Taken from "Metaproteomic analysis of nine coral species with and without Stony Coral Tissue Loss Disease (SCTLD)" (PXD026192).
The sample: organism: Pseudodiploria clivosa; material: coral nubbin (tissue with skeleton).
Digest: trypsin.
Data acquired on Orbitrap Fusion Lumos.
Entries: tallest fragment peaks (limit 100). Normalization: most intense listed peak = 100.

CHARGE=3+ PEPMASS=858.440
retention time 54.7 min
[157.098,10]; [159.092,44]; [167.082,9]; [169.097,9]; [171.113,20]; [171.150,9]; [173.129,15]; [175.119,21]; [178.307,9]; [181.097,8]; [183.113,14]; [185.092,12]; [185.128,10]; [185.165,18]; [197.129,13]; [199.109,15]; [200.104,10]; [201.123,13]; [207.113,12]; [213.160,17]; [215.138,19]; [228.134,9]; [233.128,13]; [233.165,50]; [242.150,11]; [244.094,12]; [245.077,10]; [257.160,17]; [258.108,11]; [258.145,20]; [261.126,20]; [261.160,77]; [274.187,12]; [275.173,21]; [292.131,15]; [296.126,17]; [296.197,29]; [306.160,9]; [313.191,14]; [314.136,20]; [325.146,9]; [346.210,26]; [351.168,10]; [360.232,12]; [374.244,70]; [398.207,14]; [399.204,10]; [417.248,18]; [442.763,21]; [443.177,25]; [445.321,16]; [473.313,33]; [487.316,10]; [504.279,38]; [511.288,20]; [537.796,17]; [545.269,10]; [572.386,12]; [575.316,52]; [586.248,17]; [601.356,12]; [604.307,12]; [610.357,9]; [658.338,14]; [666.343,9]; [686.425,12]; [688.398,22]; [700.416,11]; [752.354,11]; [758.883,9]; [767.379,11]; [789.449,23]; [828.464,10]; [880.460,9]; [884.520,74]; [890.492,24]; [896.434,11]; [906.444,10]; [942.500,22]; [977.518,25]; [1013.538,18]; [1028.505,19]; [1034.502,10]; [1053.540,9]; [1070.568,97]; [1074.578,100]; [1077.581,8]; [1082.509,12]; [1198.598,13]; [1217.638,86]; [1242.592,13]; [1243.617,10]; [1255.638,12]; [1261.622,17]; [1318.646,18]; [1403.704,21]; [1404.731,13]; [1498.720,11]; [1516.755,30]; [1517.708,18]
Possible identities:
1) IAQQYYLM(+15.99)YQEEIPTAQLVQK | 0.90
Modifications: oxidation on M8 | Matched intensity: 15% | Bonds covered: 10 of 20 | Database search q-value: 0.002 | Residues the ladder does not order: I1-A2, Q4-Y5, M8-I13, P14-T15, A16-Q17, Q20-K21
Interpreted peaks:
275.173	y2
374.244	y3
487.316	y4
686.425	y6
884.520	y8
442.763	y8²⁺
185.128	b2
313.191	b3
604.307	b5
767.379	b6
880.460	b7
257.160	y2-H2O
258.145	y2-NH3